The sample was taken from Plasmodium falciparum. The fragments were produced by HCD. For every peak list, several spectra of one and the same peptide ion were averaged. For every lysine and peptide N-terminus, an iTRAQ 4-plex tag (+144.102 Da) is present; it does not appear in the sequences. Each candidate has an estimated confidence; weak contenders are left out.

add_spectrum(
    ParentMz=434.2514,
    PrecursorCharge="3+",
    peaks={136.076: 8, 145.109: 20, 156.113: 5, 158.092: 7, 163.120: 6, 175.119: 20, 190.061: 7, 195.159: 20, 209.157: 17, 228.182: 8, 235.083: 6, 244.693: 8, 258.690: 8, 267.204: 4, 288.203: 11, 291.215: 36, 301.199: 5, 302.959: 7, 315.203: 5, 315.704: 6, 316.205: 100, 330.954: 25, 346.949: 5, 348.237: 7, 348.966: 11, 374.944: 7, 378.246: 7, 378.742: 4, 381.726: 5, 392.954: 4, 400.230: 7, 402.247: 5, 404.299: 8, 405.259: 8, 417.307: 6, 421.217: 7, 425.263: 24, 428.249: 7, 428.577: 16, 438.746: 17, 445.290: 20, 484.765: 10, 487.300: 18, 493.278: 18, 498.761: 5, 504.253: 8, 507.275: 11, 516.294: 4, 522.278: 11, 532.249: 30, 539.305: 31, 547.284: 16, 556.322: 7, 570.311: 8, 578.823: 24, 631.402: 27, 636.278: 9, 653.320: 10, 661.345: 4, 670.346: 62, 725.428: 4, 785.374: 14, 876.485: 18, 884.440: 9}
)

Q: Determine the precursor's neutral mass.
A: 1299.732 Da, from (m/z − 1.00728) × 3.

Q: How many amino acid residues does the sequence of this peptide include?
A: 8 residues.

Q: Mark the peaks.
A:
175.119 → y1
288.203 → y2
425.263 → y3
539.305 → y4
670.346 → y5
785.374 → y6
884.440 → y7
417.307 → b1
209.157 → b1++
258.690 → b2++
631.402 → b3
316.205 → b3++
381.726 → b4++
876.485 → b5
438.746 → b5++
507.275 → b6++
158.092 → y1-NH3
522.278 → y4-NH3
653.320 → y5-NH3
498.761 → b6-NH3++
428.249 → parent-H2O+++
428.577 → parent-NH3+++
145.109 → whole tag

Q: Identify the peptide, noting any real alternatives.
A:
  KVDMNHIR (firm, 99%)